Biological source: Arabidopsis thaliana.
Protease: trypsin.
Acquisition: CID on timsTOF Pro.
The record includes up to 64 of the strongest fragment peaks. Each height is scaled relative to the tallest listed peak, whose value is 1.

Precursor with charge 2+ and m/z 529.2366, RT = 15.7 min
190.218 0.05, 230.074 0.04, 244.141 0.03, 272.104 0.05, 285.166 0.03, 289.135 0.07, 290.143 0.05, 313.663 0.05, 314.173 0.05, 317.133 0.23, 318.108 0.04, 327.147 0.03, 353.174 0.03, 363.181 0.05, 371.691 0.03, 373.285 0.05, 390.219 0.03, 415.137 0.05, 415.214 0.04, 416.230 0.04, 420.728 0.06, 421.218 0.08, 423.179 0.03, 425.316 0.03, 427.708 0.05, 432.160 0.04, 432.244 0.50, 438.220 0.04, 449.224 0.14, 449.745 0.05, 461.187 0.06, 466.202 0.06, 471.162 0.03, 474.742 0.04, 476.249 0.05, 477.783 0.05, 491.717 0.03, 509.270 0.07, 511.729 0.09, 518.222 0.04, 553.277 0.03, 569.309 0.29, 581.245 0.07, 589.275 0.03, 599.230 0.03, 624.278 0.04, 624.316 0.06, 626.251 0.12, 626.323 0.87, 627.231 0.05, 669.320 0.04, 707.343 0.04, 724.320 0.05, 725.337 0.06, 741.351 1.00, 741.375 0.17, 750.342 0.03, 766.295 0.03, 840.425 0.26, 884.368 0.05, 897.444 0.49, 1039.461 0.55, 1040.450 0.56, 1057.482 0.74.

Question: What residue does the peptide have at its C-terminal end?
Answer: R = arginine.

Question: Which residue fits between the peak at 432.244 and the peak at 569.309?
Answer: The distance between the peaks is 137.065, which fits the residue mass of histidine (H), 137.059.

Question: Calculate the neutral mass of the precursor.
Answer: Mass (neutral) 1056.459 Da, computed as (m/z − 1.00728) × 2.

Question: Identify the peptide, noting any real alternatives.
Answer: C(cam)GVDGHWAR
Estimated confidence: confident

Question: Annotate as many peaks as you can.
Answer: 432.244 [y3+]; 569.309 [y4+]; 626.323 [y5+]; 313.663 [y5++]; 741.351 [y6+]; 840.425 [y7+]; 897.444 [y8+]; 449.224 [y8++]; 317.133 [b3+]; 432.160 [b4+]; 626.251 [b6+]; 415.214 [y3-NH3+]; 724.320 [y6-NH3+]; 471.162 [b5-H2O+]; 289.135 [a3+]; 1057.482 [prec+]